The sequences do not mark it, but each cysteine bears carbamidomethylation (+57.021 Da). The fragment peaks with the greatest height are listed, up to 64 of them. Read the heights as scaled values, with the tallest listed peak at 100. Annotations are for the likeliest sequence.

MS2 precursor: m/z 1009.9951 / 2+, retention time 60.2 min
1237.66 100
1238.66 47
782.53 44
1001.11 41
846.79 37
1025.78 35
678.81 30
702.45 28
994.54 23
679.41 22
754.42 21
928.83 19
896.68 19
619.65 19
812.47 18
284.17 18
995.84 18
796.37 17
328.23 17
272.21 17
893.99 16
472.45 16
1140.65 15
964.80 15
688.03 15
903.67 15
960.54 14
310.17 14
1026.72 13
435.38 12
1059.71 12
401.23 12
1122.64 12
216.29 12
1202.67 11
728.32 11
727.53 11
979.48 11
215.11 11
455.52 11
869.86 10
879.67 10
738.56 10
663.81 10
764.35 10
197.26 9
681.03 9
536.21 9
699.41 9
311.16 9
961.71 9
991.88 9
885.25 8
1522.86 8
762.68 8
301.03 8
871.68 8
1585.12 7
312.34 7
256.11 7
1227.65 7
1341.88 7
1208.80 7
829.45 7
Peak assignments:
272.21 y2 +PR
435.38 y3 +Y
812.47 y6 +FTE
1025.78 y9 +GGV
1140.65 y10 +N(+0.98)
1237.66 y11 +P
619.65 y11²⁺
688.03 y12²⁺ +H
846.79 y15²⁺ +TTD
215.11 b2 +TI
328.23 b3 +L
782.53 b7
879.67 b8 +P
994.54 b9 +N(+0.98)
893.99 y16-H2O²⁺
197.26 b2-H2O
754.42 a7
1001.11 prec-H2O²⁺
1026.72 y9 M+1
1238.66 y11 M+1
Possible identities: {"TILTTDHPN(+0.98)GGVFTEYPR": "98%"}
Modified residues: deamidation on N9
Formula: C90H135N23O30
Theoretical neutral mass: 2017.9745 Da
Error: +0.6 ppm
Share of listed intensity explained: 50%
Bonds covered: 9 of 17
Taxon: Methylorubrum extorquens

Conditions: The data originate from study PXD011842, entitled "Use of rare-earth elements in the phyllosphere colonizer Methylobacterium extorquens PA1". In terms of species, the sample is from Methylorubrum extorquens PA1. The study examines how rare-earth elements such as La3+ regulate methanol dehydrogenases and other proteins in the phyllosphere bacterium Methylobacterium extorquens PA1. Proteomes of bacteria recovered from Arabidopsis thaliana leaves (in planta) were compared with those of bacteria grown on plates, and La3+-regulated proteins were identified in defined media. Sample conditions: strain: PA1; material: bacterial cells. For digestion, trypsin was used. Instrument: Orbitrap Fusion; fragmentation: HCD. Fragments were measured at unit resolution, so match them within 0.5 m/z.